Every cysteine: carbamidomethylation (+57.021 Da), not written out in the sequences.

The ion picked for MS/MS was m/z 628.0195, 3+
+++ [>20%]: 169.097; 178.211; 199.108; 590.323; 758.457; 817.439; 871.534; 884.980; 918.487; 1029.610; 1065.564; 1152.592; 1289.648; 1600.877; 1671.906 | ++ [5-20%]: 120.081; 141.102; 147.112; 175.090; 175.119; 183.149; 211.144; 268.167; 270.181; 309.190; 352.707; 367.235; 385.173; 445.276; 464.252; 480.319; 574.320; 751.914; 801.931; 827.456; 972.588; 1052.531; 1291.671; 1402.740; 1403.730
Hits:
1. LPAVVIHSFTGSVEQGLK [99%]
Monoisotopic mass: 1881.0360 Da; Measured neutral mass: 1881.037 Da
Peak labels:
120.081: immonium F
141.102: internal-PA-CO
147.112: y1
169.097: internal-PA
183.149: a2
211.144: b2
268.167: internal-PAV
270.181: internal-AVV
367.235: internal-PAVV
445.276: y4
480.319: b5
574.320: y5
590.323: y17+++
817.439: y8
827.456: y16-H2O++
884.980: y17++
918.487: y9
1065.564: y10
1152.592: y11
1289.648: y12
1402.740: y13
1600.877: y15
1671.906: y16

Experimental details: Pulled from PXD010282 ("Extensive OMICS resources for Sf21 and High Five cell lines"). Species listed for the study: Spodoptera frugiperda and Trichoplusia ni. Sample conditions: strain: High Five; material: cells; extract: tryptic peptides, high pH reversed-phase prefractionated; method: MaxQuant Andromeda peak list, HCD FTMS. The digesting enzyme was trypsin. Charge deconvolution was applied to those fragments whose charge was readable.